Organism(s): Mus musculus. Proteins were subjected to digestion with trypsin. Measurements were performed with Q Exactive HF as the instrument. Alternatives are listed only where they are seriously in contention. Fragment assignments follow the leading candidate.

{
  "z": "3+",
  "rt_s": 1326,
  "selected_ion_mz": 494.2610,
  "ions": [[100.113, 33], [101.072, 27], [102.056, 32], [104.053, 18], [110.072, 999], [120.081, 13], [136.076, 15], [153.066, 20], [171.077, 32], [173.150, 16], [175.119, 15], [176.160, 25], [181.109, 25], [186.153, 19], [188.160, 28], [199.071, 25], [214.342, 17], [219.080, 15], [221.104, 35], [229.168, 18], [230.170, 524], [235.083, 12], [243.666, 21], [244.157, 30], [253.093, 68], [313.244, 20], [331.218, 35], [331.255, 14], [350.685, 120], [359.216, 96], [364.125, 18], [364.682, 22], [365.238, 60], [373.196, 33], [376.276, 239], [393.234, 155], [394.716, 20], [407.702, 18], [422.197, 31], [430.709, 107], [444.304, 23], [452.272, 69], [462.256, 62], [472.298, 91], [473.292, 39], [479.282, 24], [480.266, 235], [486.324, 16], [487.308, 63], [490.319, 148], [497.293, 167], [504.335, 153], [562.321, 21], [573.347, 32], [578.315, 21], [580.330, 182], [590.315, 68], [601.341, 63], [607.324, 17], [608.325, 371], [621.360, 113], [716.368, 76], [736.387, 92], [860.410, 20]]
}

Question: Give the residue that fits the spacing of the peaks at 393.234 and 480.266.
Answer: The separation is 87.032, consistent with serine (S) at residue mass 87.032.

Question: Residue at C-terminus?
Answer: Lysine, written K.

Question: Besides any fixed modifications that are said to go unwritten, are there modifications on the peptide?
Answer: Yes. On the peptide: a TMT 6/10/11-plex tag on the N-terminus and a TMT 6/10/11-plex tag on K8.

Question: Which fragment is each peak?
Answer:
376.28: y1+
490.32: y2+
621.36: y3+
736.39: y4+
393.23: b1+
480.27: b2+
608.33: b3+
373.20: b4++
860.41: b5+
430.71: b5++
473.29: y2-NH3+
462.26: b2-H2O+
590.32: b3-H2O+
364.68: b4-NH3++
422.20: b5-NH3++
365.24: a1+
452.27: a2+
580.33: a3+
253.09: int. HD
101.07: imm Q
104.05: imm M
110.07: imm H
136.08: imm Y
230.17: whole tag

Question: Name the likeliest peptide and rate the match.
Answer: [+229.1629]-YSQHDMNK[+229.1629]
Posterior probability: 99%
Close rivals: none

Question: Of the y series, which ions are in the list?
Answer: y1, y2, y3 and y4.

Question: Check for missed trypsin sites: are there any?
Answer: No missed cleavages.

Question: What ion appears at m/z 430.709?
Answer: The ion observed at m/z 430.709 is b5++. It represents the first 5 residues (YSQHD), charge 2+.

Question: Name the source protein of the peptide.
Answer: Annexin A1 (Anxa1, P10107), residues 243 to 250.